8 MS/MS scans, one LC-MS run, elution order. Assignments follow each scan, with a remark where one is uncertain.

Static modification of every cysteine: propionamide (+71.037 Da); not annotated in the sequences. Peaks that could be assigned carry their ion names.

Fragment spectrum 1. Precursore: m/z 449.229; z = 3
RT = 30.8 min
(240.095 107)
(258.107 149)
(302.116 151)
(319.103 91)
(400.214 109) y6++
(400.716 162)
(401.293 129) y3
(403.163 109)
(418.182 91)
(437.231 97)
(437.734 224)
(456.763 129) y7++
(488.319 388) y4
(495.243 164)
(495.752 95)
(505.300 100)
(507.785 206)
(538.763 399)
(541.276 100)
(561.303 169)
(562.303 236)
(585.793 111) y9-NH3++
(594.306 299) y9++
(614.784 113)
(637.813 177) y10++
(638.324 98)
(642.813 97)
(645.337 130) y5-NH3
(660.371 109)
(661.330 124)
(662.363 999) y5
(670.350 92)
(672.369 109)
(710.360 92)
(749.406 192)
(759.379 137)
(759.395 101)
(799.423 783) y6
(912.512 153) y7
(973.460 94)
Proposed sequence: ASCTLHCSILR
Est. probability: 0.99

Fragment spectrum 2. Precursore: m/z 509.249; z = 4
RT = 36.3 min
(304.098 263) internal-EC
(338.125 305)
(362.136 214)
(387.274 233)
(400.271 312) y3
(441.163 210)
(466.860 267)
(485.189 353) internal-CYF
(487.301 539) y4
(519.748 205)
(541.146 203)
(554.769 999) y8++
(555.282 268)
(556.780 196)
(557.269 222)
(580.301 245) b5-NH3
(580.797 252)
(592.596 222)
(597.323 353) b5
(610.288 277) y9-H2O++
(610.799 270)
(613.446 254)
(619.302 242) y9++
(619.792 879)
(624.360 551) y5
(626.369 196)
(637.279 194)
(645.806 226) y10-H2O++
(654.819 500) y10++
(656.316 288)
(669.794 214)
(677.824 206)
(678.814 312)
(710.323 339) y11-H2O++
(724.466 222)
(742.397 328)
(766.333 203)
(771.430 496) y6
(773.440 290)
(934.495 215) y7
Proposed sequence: KLPEEEAECYFHSRPK
Est. probability: 0.99

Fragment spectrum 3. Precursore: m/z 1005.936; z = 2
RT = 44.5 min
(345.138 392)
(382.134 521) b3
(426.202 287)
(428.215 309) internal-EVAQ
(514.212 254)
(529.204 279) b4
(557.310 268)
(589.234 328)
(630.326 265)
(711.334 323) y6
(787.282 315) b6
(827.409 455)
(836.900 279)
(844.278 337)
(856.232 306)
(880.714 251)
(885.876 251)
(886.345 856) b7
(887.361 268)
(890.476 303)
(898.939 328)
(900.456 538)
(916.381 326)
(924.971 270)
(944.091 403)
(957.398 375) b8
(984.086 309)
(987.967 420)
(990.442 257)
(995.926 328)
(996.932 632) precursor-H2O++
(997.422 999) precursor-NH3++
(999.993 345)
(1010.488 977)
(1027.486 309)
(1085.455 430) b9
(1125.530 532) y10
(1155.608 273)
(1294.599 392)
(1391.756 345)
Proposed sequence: HEDFEEVAQNTYTNADK
Est. probability: 0.90

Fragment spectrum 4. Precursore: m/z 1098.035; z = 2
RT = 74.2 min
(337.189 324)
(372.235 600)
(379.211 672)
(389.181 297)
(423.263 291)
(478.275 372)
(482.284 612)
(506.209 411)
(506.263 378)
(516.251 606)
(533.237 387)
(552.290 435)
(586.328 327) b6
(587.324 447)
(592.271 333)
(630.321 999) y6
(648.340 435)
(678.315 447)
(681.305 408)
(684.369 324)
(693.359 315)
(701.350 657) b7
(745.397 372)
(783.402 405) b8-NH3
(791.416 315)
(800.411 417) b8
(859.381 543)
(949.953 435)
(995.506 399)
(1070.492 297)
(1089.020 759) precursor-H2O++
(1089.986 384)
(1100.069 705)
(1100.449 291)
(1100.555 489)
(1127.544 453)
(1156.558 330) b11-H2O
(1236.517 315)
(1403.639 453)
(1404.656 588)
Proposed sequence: NLASLSDVCSIDYISGNPQK
Est. probability: 0.60
Other candidates: anything else, probability 0.40

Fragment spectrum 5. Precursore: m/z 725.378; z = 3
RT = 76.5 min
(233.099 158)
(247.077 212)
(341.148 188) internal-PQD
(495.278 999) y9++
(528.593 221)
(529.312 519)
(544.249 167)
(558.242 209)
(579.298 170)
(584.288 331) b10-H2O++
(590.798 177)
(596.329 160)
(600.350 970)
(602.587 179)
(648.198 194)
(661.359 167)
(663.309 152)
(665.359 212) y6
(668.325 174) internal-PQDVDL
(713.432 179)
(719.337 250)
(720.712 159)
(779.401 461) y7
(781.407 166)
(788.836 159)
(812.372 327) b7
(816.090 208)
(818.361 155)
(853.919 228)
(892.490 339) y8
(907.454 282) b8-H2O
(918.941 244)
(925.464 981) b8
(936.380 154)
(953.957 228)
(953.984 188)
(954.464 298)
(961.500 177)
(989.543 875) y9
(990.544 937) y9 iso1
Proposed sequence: EKPQDVDLPYPLNNFSVAK
Est. probability: 0.90

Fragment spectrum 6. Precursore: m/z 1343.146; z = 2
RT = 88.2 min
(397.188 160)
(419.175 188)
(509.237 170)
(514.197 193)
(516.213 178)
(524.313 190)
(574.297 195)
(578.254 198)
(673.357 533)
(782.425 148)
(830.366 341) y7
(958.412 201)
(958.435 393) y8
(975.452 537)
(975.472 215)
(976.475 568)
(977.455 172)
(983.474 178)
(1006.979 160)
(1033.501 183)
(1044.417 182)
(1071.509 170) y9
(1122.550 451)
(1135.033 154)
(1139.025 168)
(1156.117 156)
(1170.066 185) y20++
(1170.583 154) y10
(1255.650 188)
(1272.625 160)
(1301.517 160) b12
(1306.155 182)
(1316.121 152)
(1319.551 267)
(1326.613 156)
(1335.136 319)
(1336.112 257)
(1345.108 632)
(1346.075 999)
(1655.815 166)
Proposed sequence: SAMGAGFCYINDLTVIQSTQGM(ox)YK
Est. probability: 0.90

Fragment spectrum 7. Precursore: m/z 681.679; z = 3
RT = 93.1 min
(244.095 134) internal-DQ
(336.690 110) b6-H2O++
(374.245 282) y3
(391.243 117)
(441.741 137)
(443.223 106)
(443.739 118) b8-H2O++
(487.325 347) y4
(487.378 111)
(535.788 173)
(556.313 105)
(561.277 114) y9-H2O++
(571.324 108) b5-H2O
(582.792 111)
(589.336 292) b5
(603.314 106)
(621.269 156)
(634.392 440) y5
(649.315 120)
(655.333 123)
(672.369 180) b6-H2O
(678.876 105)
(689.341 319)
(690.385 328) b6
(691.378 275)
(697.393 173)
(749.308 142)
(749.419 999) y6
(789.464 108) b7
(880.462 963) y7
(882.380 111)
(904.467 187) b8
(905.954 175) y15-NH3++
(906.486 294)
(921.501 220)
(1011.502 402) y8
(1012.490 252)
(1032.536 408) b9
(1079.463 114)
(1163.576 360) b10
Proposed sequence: SKPYLTVDQMMDFINLK
Est. probability: 0.99

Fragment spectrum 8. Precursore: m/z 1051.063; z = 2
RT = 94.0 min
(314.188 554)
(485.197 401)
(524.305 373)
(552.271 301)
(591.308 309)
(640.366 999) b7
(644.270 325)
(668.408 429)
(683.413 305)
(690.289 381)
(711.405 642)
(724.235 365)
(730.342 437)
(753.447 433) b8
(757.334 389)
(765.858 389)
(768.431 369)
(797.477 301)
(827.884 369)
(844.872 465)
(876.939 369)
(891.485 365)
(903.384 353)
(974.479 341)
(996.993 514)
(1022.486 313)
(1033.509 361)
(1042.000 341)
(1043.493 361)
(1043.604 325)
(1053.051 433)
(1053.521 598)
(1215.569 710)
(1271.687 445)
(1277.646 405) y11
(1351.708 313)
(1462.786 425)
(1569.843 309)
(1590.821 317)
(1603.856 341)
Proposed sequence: IVDAIGAIAGSSLEQTTWLR
Est. probability: 0.60
Other candidates: anything else, probability 0.40

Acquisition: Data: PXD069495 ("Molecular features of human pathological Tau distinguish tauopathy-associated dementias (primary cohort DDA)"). Taxonomy: Homo sapiens. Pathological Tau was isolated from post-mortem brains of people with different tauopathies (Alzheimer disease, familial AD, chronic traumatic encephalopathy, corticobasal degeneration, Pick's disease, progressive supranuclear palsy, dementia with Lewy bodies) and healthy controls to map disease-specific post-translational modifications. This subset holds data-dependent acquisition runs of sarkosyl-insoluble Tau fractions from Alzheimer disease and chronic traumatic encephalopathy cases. Recorded for this sample: material: cerebral cortex; clinical group: chronic traumatic encephalopathy; extract: sarkosyl-insoluble fraction. Proteolysis: trypsin. Data acquired on timsTOF Pro.